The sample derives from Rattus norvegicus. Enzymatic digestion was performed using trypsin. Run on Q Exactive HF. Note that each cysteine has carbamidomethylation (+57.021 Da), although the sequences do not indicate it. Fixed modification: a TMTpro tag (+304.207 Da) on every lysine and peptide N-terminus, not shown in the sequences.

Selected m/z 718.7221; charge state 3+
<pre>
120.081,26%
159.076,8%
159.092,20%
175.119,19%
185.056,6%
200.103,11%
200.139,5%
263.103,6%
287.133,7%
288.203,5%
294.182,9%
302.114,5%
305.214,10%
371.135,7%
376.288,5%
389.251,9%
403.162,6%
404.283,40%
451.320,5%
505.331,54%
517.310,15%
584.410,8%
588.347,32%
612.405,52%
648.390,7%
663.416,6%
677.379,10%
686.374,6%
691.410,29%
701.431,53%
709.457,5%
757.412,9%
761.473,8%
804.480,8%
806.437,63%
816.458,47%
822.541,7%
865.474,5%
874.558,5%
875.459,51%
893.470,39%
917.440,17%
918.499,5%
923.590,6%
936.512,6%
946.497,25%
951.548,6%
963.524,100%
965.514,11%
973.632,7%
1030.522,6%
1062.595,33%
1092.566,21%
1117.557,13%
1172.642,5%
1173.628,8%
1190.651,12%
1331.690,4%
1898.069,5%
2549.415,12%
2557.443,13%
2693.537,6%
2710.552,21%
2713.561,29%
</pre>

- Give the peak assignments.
  - y1 +R, 175.119
- y2 +L, 288.203
- y3 +T, 389.251
- y4 +Q, 517.310
- y5 +A, 588.347
- y6 +L, 701.431
- y7 +D, 816.458
- y8 +F, 963.524
- y9 +V, 1062.595
- y10 +Q, 1190.651
- b1 +V, 404.283
- b2 +T, 505.331
- b3 +W, 691.410
- b4 +D, 806.437
- b5 +S, 893.470
- b7 +AQ, 1092.566
- y10-H2O, 1172.642
- y12-NH3, 1331.690
- b5-H2O, 875.459
- b6-H2O, 946.497
- b8-H2O, 1173.628
- a1, 376.288
- a3, 663.416
- a5, 865.474
- SA internal, 159.076
- AQ internal, 200.103
- FD internal, 263.103
- SAQ internal, 287.133
- WD internal, 302.114
- TWD internal, 403.162
- imm F, 120.081
- imm W, 159.092
- intact tag, 305.214

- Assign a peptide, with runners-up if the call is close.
  VTWDSAQVFDLAQTLR (prob. 99%)

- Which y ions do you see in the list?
  y1, y2, y3, y4, y5, y6, y7, y8, y9 and y10.

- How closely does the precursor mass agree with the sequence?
  Using the theoretical m/z of 718.7220, one obtains an error of +0.1 ppm.

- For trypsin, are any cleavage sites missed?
  None were missed.